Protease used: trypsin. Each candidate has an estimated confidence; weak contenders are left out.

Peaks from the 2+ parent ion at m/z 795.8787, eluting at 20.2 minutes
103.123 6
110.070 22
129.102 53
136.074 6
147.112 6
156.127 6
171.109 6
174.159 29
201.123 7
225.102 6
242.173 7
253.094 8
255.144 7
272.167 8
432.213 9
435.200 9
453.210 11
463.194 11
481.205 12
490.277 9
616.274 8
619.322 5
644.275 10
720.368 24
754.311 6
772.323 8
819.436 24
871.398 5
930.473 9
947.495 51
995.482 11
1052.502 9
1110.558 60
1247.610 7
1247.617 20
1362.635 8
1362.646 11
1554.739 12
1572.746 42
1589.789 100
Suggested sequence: EVDHYQVTEFAPR [0.99]
Mods: none
Precursor mass error: -2.9 ppm
Matched intensity: 47%
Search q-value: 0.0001
Explained peaks: 1110.558 y9, 947.495 y8, 720.368 y6, 819.436 y7, 110.070 imm(H), 1247.617 y10, 481.205 b4, 1362.646 y11, 463.194 b4-H2O, 453.210 a4, 490.277 y4, 930.473 y8-NH3, 253.094 int(DH), 772.323 b6, 201.123 a2, 255.144 y2-NH3, 136.074 imm(Y), 754.311 b6-H2O, 619.322 y5, 871.398 b7